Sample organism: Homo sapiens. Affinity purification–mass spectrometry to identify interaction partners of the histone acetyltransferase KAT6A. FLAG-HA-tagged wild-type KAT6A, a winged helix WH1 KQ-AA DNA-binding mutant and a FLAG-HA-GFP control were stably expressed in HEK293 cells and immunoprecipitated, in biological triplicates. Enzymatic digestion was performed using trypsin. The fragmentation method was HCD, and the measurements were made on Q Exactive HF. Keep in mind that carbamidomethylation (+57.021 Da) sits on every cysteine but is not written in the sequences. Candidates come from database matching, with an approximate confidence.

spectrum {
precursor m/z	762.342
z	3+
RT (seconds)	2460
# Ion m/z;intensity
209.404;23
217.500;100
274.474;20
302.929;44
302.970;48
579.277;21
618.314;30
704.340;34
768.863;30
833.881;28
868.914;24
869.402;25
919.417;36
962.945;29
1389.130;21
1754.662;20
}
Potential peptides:
  ESGSSTAEEGDFSKGPIRCDR	0.90
Backbone bonds with an ion: 6 of 20
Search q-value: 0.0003
Measured neutral mass: 2284.004 Da
Order not shown by the fragments: E1-S4, A7-E8, G10-D11, F12-R21
Labelled peaks: 618.314 [y10 2+]; 704.340 [y12 2+]; 768.863 [y13 2+]; 868.914 [y15 2+]; 919.417 [y16 2+]; 962.945 [y17 2+]